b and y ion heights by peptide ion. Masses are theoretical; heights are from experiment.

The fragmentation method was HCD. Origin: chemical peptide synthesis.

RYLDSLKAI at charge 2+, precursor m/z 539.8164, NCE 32
- 132.102 8 [y1]
- 203.139 14 [y2]
- 331.234 10 [y3]
- 433.256 2 [b3]
- 438.751 2 [b7++]
- 474.269 55 [b8++]
- 548.283 25 [b4]
- 635.315 32 [b5]
- 748.399 100 [b6]
- 876.494 35 [b7]

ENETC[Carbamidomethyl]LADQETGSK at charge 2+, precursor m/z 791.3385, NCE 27
- 147.113 6 [y1]
- 234.145 7 [y2]
- 244.093 27 [b2]
- 291.166 24 [y3]
- 373.135 22 [b3]
- 392.214 28 [y4]
- 474.183 10 [b4]
- 474.735 1 [y9++]
- 521.257 16 [y5]
- 554.751 9 [y10++]
- 605.274 7 [y11++]
- 634.214 6 [b5]
- 649.315 21 [y6]
- 669.796 3 [y12++]
- 726.817 2 [y13++]
- 747.298 9 [b6]
- 764.342 64 [y7]
- 818.335 8 [b7]
- 835.379 100 [y8]
- 933.362 1 [b8]
- 948.463 50 [y9]
- 1061.420 1 [b9]
- 1108.494 46 [y10]
- 1190.463 1 [b10]
- 1209.542 34 [y11]
- 1291.511 1 [b11]
- 1338.584 12 [y12]
- 1348.532 1 [b12]
- 1435.564 1 [b13]

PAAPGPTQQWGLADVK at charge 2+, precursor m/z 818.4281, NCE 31
- 147.113 10 [y1]
- 169.097 23 [b2]
- 240.134 26 [b3]
- 246.181 23 [y2]
- 337.187 2 [b4]
- 361.208 5 [y3]
- 394.208 4 [b5]
- 432.245 5 [y4]
- 545.329 2 [y5]
- 592.309 2 [b7]
- 602.351 8 [y6]
- 621.828 8 [y11++]
- 650.338 4 [y12++]
- 698.865 100 [y13++]
- 720.367 2 [b8]
- 734.383 24 [y14++]
- 788.430 7 [y7]
- 848.426 2 [b9]
- 916.489 4 [y8]
- 1034.505 2 [b10]
- 1044.547 3 [y9]
- 1091.527 1 [b11]
- 1145.595 2 [y10]
- 1204.611 2 [b12]
- 1242.648 6 [y11]
- 1299.669 7 [y12]
- 1390.675 3 [b14]
- 1396.722 19 [y13]
- 1538.796 1 [y15]

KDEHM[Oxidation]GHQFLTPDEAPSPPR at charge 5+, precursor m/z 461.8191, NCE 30
- 175.119 18 [y1]
- 185.116 5 [y3++]
- 272.172 11 [y2]
- 277.158 54 [y5++]
- 369.224 63 [y3]
- 376.163 2 [b9+++]
- 426.177 3 [b7++]
- 456.257 42 [y4]
- 490.206 19 [b8++]
- 510.231 2 [b4]
- 553.309 100 [y5]
- 563.740 25 [b9++]
- 620.282 29 [b10++]
- 670.806 44 [b11++]
- 776.846 16 [b13++]
- 841.367 7 [b14++]
- 851.346 3 [b7]
- 979.405 2 [b8]
- 1340.605 2 [b11]

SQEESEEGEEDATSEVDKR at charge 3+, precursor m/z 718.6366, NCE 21
- 175.119 1 [y1]
- 216.098 43 [b2]
- 303.214 4 [y2]
- 345.140 12 [b3]
- 418.241 1 [y3]
- 453.238 1 [y8++]
- 474.183 7 [b4]
- 510.751 1 [y9++]
- 561.215 2 [b5]
- 575.273 1 [y10++]
- 639.794 1 [y11++]
- 646.352 1 [y5]
- 668.305 10 [y12++]
- 732.826 12 [y13++]
- 797.347 9 [y14++]
- 819.300 2 [b7]
- 834.432 1 [y7]
- 840.863 31 [y15++]
- 905.385 34 [y16++]
- 969.906 100 [y17++]
- 1020.496 1 [y9]

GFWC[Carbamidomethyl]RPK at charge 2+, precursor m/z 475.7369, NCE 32
- 147.113 19 [y1]
- 205.097 11 [b2]
- 244.166 20 [y2]
- 373.692 35 [y5++]
- 391.176 2 [b3]
- 400.267 11 [y3]
- 447.226 13 [y6++]
- 560.297 76 [y4]
- 707.308 6 [b5]
- 746.377 100 [y5]

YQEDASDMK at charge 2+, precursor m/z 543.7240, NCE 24
- 147.113 8 [y1]
- 278.153 13 [y2]
- 292.129 46 [b2]
- 393.180 2 [y3]
- 421.172 2 [b3]
- 462.192 10 [y8++]
- 480.212 3 [y4]
- 551.249 3 [y5]
- 666.276 12 [y6]
- 795.319 100 [y7]
- 809.295 3 [b7]
- 923.378 13 [y8]

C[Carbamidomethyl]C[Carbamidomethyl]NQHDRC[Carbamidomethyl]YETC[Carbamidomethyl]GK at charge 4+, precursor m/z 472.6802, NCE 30
- 147.113 17 [y1]
- 204.134 37 [y2]
- 233.110 4 [y4++]
- 321.069 16 [b2]
- 364.165 43 [y3]
- 377.801 4 [b8+++]
- 408.132 2 [b6++]
- 432.155 2 [b9+++]
- 435.112 8 [b3]
- 442.517 19 [y10+++]
- 465.213 60 [y4]
- 475.169 21 [b10+++]
- 486.182 6 [b7++]
- 523.217 45 [y12+++]
- 537.229 31 [y8++]
- 563.170 10 [b4]
- 566.198 11 [b8++]
- 576.561 100 [y13+++]
- 594.255 21 [y5]
- 594.742 85 [y9++]
- 647.729 9 [b9++]
- 663.272 68 [y10++]
- 712.250 23 [b10++]
- 727.301 15 [y11++]
- 757.319 3 [y6]
- 762.774 11 [b11++]
- 784.322 9 [y12++]

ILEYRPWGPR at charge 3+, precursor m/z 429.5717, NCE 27
- 175.119 1 [y1]
- 227.175 7 [b2]
- 272.172 1 [y2]
- 306.666 1 [y5++]
- 329.193 1 [y3]
- 384.717 1 [y6++]
- 466.248 30 [y7++]
- 515.273 1 [y4]
- 530.770 100 [y8++]
- 587.312 87 [y9++]
- 612.325 7 [y5]